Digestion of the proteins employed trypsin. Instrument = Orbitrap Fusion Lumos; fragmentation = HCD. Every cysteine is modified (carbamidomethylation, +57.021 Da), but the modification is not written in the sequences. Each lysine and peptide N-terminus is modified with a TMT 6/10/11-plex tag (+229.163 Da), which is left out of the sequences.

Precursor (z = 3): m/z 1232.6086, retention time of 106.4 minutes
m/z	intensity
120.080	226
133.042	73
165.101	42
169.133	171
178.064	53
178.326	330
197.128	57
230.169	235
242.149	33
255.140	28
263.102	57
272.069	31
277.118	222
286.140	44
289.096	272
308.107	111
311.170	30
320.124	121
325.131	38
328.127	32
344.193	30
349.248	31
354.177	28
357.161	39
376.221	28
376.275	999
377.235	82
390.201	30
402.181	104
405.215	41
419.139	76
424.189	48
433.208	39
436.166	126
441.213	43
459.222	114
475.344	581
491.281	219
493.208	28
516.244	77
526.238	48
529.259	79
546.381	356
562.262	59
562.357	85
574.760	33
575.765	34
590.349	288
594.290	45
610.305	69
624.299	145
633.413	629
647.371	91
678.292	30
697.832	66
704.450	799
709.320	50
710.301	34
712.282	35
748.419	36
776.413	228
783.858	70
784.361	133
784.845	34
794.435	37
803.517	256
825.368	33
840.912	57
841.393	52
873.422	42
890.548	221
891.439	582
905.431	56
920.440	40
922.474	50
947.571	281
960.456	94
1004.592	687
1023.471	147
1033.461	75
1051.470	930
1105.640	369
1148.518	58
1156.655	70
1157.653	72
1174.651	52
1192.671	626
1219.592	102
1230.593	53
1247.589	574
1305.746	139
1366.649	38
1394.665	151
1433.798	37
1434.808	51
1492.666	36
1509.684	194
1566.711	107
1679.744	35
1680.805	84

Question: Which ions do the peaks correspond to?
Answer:
| m/z | ion |
|---|---|
| 120.08 | immonium F |
| 133.04 | immonium C(cam) |
| 169.13 | int. PV-CO |
| 197.13 | int. PV |
| 230.17 | cleaved tag |
| 242.15 | int. QL |
| 263.10 | int. FD |
| 277.12 | int. FE |
| 286.14 | int. VGE |
| 289.10 | int. CQ |
| 308.11 | int. FC |
| 320.12 | int. FDG |
| 357.16 | int. CPV |
| 376.28 | y1 |
| 377.24 | b1 |
| 390.20 | int. LFE |
| 402.18 | int. CQL |
| 424.19 | int. FEF |
| 433.21 | int. FDGL |
| 436.17 | int. FCQ |
| 459.22 | int. PVFD |
| 475.34 | y2 |
| 491.28 | b2 |
| 516.24 | int. PVFDG |
| 546.38 | y3 |
| 562.36 | a3 |
| 590.35 | b3 |
| 633.41 | y4 |
| 647.37 | b4 |
| 704.45 | y5 |
| 748.42 | a5 |
| 776.41 | b5 |
| 803.52 | y6 |
| 873.42 | b6-H2O |
| 890.55 | y7 |
| 891.44 | b6 |
| 947.57 | y8 |
| 1004.59 | y9 |
| 1023.47 | a7 |
| 1033.46 | b7-H2O |
| 1051.47 | b7 |
| 1105.64 | y10 |
| 1148.52 | b8 |
| 1174.65 | y11-H2O |
| 1192.67 | y11 |
| 1219.59 | a9 |
| 1247.59 | b9 |
| 1305.75 | y12 |
| 1394.67 | b10 |
| 1492.67 | b11-NH3 |
| 1509.68 | b11 |
| 1566.71 | b12 |

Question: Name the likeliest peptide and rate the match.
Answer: FNVGEDCPVFDGLFEFCQLSTGGSVASAVK
Confidence: 99%

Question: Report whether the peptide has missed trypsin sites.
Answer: Count: 0.

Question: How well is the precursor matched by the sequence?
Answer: Expected m/z 1232.6090; deviation -0.4 ppm.

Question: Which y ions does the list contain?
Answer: y1, y2, y3, y4, y5, y6, y7, y8, y9, y10, y11 and y12.